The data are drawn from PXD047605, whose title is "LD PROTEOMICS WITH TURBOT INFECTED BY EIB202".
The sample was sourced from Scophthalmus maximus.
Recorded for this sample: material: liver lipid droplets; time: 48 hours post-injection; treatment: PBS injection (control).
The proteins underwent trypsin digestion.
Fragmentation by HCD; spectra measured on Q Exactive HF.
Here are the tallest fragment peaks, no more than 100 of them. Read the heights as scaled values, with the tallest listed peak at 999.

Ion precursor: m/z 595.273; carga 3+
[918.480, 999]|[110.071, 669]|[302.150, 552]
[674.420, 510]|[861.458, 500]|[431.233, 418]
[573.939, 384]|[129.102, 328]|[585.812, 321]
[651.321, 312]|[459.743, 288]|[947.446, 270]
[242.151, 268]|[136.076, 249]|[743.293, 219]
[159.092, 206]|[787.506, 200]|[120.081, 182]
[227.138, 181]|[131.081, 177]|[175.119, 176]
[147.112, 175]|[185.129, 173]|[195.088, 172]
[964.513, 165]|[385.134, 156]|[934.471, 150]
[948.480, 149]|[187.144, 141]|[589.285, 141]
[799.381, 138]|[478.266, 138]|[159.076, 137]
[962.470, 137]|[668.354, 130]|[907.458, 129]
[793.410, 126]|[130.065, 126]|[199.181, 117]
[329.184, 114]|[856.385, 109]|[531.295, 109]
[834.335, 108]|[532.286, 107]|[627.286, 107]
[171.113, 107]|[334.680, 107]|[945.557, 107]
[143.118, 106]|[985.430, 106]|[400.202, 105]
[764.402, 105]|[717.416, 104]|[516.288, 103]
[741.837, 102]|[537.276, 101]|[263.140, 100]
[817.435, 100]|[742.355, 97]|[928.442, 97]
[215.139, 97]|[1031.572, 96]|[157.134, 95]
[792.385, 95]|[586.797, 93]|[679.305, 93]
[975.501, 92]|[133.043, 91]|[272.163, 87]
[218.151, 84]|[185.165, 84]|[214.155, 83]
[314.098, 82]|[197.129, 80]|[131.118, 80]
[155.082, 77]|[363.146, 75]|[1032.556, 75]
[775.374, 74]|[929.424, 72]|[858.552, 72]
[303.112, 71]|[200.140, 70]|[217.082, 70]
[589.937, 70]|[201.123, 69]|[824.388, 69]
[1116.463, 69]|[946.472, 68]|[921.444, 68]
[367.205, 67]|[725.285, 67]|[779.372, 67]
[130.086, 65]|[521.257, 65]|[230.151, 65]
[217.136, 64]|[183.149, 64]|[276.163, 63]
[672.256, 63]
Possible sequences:
#1 HGM[+15.9949]WGSALEMHTKPW: probable
Mods: oxidation on M3; Elemental formula: C80H114N22O21S2; Explained intensity: 26%; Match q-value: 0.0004
Annotated peaks: {"302.150": "y2", "531.295": "y4", "668.354": "y5", "334.680": "y5 2+", "400.202": "y6 2+", "928.442": "y7", "195.088": "b2", "672.256": "b6", "743.293": "b7", "856.385": "b8", "985.430": "b9", "1116.463": "b10", "741.837": "b13 2+", "651.321": "y5-NH3", "725.285": "b7-H2O", "363.146": "b7-H2O 2+", "792.385": "b8-CH4SO", "573.939": "p-CH4SO 3+", "272.163": "internal-SAL", "329.184": "internal-GSAL", "110.071": "imm H", "159.092": "imm W"}